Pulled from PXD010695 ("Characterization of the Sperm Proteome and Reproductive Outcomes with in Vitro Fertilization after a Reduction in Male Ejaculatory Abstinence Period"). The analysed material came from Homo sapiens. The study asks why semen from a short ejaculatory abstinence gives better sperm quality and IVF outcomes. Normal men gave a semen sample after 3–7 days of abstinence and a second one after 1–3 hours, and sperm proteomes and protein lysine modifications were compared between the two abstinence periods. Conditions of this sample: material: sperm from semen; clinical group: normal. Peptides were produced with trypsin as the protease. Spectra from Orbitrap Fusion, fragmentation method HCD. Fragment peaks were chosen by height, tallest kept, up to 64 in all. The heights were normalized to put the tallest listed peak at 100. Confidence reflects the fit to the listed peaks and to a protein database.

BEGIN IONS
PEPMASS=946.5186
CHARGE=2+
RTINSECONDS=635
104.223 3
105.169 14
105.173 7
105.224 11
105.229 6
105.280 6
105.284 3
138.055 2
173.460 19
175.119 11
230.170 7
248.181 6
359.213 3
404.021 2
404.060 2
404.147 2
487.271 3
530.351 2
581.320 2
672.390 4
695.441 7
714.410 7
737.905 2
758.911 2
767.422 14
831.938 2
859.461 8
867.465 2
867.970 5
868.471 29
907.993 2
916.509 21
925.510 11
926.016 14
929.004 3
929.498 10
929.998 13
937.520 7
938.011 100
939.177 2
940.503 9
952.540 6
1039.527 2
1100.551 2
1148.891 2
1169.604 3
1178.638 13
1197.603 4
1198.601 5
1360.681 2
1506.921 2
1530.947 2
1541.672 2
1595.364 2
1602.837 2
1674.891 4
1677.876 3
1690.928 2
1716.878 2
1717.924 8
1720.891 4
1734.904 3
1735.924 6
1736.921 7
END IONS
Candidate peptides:
1. (+229.16)-EQARPEQEYK(+229.16)R	secure, 99%
Modifications: a TMT 6/10/11-plex tag on the N-terminus and a TMT 6/10/11-plex tag on K10 | Calculated monoisotopic mass: 1891.0318 Da | Measured neutral mass: 1891.023 Da | Residues the ladder does not order: A3-R4, P5-E6, Q7-E8, Y9-K10
Peak assignments: y1 175.119, y3 695.441, y5 952.540, y7 1178.638, y10²⁺ 767.422, b1 359.213, b2 487.271, b4 714.410, b6 940.503, b8 1197.603, b10 1717.924, b10²⁺ 859.461, y10-NH3²⁺ 758.911, a8 1169.604, parent-H2O²⁺ 937.520, parent-NH3²⁺ 938.011, intact tag 230.170, b8 M+1 1198.601